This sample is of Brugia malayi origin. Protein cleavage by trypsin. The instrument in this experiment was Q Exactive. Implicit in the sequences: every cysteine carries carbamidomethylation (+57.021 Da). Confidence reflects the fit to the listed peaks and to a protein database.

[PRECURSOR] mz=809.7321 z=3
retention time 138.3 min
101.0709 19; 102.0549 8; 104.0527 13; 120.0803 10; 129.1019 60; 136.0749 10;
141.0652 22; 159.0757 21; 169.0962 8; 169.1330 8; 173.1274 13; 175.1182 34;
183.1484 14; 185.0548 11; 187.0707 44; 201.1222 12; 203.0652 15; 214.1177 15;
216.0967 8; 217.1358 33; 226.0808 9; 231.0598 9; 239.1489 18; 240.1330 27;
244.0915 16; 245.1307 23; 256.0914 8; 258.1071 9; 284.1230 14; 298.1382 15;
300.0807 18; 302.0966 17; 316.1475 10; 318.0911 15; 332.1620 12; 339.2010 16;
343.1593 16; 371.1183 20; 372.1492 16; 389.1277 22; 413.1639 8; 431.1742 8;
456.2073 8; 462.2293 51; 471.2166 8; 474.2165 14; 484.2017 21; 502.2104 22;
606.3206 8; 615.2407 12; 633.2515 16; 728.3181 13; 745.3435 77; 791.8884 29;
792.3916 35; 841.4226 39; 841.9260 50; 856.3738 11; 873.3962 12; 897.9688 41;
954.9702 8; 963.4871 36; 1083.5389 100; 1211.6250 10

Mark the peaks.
{"y10": 1083.5389, "y7": 745.3435, "y4": 462.2293, "b15++": 841.9260, "b2": 187.0707, "y16++": 897.9688, "y15++": 841.4226, "y17++": 963.4871, "y14++ isotope": 792.3916, "y1": 175.1182, "int(LM-CO)": 217.1358, "y14++": 791.8884, "int(LM)": 245.1307, "b4": 389.1277, "b5": 502.2104, "b5-H2O": 484.2017, "a2": 159.0757, "b4-H2O": 371.1183, "imm Q": 101.0709, "int(DDS-H2O)": 300.0807, "b3": 302.0966, "int(NE)": 244.0915, "int(NEQ)": 372.1492, "int(VNE)": 343.1593, "int(PLQ)": 339.2010, "b6": 633.2515, "int(DS)": 203.0652, "int(DDS)": 318.0911, "int(VN)": 214.1177, "int(DSL-H2O)": 298.1382, "int(PAD)": 284.1230, "a5": 474.2165, "int(SL-CO)": 173.1274, "imm M": 104.0527, "b7-H2O": 728.3181, "int(SLM)": 332.1620, "int(SL)": 201.1222, "b6-H2O": 615.2407, "y8": 873.3962, "y8-NH3": 856.3738, "int(DS-H2O)": 185.0548, "int(DSL)": 316.1475, "y11": 1211.6250, "int(DD)": 231.0598, "int(EQ)": 258.1071, "int(NE-H2O)": 226.0808, "int(PA)": 169.0962, "y17-NH3++": 954.9702, "imm E": 102.0549, "int(DDSL)": 431.1742, "int(NE-CO)": 216.0967, "int(VNEQ)": 471.2166, "y11++": 606.3206}

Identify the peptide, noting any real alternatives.
ADDSLMIVNEQKPLQPADSAER
Match confidence: 99%
Alternatives: n/a

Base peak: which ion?
Identity of m/z 1083.5389: y10 - the last 10 residues (PLQPADSAER), charge 1+.